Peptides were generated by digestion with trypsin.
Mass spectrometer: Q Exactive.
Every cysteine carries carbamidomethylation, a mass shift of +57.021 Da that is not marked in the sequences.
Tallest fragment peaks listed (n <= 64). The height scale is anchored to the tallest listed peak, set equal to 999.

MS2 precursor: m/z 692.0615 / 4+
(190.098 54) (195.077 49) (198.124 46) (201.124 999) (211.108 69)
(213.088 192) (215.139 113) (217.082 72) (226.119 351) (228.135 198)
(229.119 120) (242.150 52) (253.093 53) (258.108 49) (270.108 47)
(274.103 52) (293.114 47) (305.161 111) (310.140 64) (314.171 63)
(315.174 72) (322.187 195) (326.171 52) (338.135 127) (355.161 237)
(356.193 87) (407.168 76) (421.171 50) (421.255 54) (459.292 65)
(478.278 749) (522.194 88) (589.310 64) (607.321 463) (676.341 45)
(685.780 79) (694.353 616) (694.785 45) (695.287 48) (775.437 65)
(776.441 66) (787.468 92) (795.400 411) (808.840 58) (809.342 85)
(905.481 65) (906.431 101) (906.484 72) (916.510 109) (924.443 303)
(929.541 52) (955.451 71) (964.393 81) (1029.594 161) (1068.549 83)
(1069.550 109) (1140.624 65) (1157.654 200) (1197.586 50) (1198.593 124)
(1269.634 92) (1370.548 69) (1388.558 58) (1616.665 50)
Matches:
1) DLPDGHDGWQAHDATPQETSEGVFR - 90%
Chemical formula: C118H169N35O43 | Monoisotopic mass: 2764.2113 Da | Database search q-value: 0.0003 | Measured neutral mass: 2764.217 Da
Explained peaks:
y2 322.187
y3 421.255
y4 478.278
y5 607.321
y6 694.353
y7 795.400
y8 924.443
b2 229.119
b3 326.171
b15 1616.665
b15 2+ 808.840
y2-NH3 305.161
y5-H2O 589.310
y6-H2O 676.341
y8-H2O 906.431
b2-H2O 211.108
a2 201.124
internal-PQ-CO 198.124
internal-PD 213.088
internal-SE 217.082
internal-PQ 226.119
internal-HD 253.093
internal-QE 258.108
internal-PDG 270.108
internal-SEG 274.103
internal-PQE 355.161
internal-PDGH 407.168
internal-PDGHD 522.194
b15 2+ isotope 809.342